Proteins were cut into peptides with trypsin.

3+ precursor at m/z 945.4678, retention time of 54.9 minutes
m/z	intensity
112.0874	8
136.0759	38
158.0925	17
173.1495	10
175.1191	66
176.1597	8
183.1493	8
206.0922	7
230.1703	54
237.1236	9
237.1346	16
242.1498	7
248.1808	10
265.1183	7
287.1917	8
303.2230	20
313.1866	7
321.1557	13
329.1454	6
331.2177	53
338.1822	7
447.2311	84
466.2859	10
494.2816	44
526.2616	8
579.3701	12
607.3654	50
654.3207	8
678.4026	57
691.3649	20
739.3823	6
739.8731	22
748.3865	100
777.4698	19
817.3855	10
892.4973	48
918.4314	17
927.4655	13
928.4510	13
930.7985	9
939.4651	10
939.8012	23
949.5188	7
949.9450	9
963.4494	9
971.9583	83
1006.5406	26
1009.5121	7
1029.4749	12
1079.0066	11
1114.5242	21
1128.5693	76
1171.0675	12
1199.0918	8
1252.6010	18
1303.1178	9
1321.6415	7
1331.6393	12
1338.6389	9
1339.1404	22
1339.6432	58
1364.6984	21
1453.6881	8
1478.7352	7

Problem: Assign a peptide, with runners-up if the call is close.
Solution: (+229.16)-TYLAVDGGMSDNPRPITYQSTYR
Estimated confidence: high, 99%
Not ruled out: none in contention

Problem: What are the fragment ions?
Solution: immonium R-NH3 (112.09), immonium Y (136.08), y_1-NH3 (158.09), y_1 (175.12), tag ion (230.17), internal TY-CO (237.12), internal TY (265.12), a_1 (303.22), y_2-NH3 (321.16), internal VDGG (329.15), b_1 (331.22), y_2 (338.18), a_2 (466.29), b_2 (494.28), y_4 (526.26), a_3 (579.37), b_3 (607.37), y_5 (654.32), b_4 (678.40), y_11++ (691.36), y_12-H2O++ (739.38), y_12-NH3++ (739.87), y_12++ (748.39), b_5 (777.47), y_6 (817.39), b_6 (892.50), y_7 (918.43), p-H2O+++ (939.47), p-NH3+++ (939.80), b_7 (949.52), y_17-NH3++ (963.45), y_17++ (971.96), b_8 (1006.54), b_17++ (1009.51), y_18++ (1029.47), y_19++ (1079.01), y_20++ (1114.52), y_9 (1128.57), y_21++ (1171.07), y_22++ (1252.60), b_11-H2O (1321.64), b_11 (1339.64), y_11-NH3 (1364.70), b_12 (1453.69), y_12-NH3 (1478.74)